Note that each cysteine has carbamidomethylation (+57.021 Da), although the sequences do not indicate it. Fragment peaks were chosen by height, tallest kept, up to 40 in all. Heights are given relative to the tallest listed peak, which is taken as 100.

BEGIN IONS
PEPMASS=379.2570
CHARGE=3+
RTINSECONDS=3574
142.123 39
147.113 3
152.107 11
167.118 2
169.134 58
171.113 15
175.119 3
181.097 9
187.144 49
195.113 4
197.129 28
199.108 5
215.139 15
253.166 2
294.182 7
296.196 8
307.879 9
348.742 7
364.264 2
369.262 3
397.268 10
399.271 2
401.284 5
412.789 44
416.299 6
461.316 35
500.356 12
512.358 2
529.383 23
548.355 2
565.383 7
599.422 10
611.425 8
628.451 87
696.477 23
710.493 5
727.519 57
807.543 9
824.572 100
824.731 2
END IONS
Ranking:
- ITPPVVLRLK, probability 0.99
Monoisotopic mass: 1134.7489 Da
Precursor error: +0.3 ppm
Share of listed intensity explained: 75%
Bond coverage: 7 of 9
Neutral mass: 1134.749 Da
Order not shown by the fragments: I1-T2, R8-L9
Interpreted peaks:
147.113,y1+
167.118,PP-CO internal
171.113,TP-CO internal
181.097,TP-H2O internal
187.144,a2+
195.113,PP internal
197.129,b2-H2O+
199.108,TP internal
215.139,b2+
294.182,b3-H2O+
296.196,PVV internal
307.879,y8+++
364.264,y6++
369.262,VLR internal
399.271,y3-NH3+
412.789,y7++
416.299,y3+
461.316,y8++
512.358,y4-NH3+
529.383,y4+
565.383,PVVLR internal
611.425,y5-NH3+
628.451,y5+
710.493,y6-NH3+
727.519,y6+
807.543,y7-NH3+
824.572,y7+

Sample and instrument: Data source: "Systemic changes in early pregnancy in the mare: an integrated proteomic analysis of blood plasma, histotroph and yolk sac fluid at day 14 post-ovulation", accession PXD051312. Sample species: Equus caballus. enzyme=trypsin. Fragmentation method: HCD.